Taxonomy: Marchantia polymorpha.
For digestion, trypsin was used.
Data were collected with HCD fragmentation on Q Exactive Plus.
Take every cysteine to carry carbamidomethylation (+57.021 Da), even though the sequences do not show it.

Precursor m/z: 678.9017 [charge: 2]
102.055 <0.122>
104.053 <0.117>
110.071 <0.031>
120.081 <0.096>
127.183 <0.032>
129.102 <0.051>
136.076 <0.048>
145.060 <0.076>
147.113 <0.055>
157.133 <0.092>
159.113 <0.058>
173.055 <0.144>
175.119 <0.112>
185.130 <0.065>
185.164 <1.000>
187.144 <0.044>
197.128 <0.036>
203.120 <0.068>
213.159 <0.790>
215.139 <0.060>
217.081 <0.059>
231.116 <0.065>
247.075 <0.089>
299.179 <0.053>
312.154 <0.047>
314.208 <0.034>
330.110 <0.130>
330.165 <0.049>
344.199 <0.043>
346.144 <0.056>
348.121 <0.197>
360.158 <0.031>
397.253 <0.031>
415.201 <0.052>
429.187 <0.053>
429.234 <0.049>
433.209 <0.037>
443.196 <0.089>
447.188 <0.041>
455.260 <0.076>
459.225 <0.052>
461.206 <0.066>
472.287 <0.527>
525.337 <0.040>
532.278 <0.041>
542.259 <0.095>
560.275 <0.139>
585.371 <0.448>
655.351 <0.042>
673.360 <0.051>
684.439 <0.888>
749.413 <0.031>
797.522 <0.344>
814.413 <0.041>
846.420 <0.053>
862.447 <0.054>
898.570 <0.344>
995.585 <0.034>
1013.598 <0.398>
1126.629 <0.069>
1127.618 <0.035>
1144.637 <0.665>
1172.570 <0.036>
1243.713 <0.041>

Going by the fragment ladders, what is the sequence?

The precursor ion at m/z 678.9017 carries charge 2+, so its neutral mass is 1355.789 Da.

y-ion ladder, read starting at the C-terminus, from H2O plus a proton (19.018):
y1 175.119: +156.101 = R
y? 472.287: +297.168 = residues left unassigned
y? 585.371: +113.084 = L/I
y? 684.439: +99.068 = V
y? 797.522: +113.083 = L/I
y? 898.570: +101.048 = T
y? 1013.598: +115.028 = D
y? 1144.637: +131.039 = M
y? 1243.713: +99.076 = V
Difference between MH+ and the last y ion: 113.08 = L/I

The b-ion series, read from the N-terminus, with a start of 1.007 (one proton):
b2 213.159: +212.152 = a gap consistent with L/I + V
b3 344.199: +131.040 = M
b4 459.225: +115.026 = D
b5 560.275: +101.050 = T
b6 673.360: +113.085 = L/I

So far the sequence reads LVMDTLVL(297.168 Da)R, with masses in place of the unread parts. I and L are not distinguished.

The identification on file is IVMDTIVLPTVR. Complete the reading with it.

PTV weighs 297.169, for the gap of 297.168.
Whole peptide: calculated 1355.785 Da, measured 1355.789.

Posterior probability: 0.99
Interpreted peaks:
175.119 → y1+
472.287 → y4+
585.371 → y5+
684.439 → y6+
797.522 → y7+
898.570 → y8+
1013.598 → y9+
1144.637 → y10+
1243.713 → y11+
213.159 → b2+
344.199 → b3+
459.225 → b4+
560.275 → b5+
673.360 → b6+
455.260 → y4-NH3+
995.585 → y9-H2O+
1126.629 → y10-H2O+
1127.618 → y10-NH3+
542.259 → b5-H2O+
655.351 → b6-H2O+
185.164 → a2+
532.278 → a5+
187.144 → int(TI-CO)
197.128 → int(TI-H2O)
203.120 → int(VM-CO)
215.139 → int(TI)
217.081 → int(DT)
231.116 → int(VM)
247.075 → int(MD)
312.154 → int(DTI-H2O)
314.208 → int(TIV)
330.110 → int(MDT-H2O)
330.165 → int(DTI)
346.144 → int(VMD)
348.121 → int(MDT)
429.234 → int(DTIV)
447.188 → int(VMDT)
461.206 → int(MDTI)
104.053 → M immonium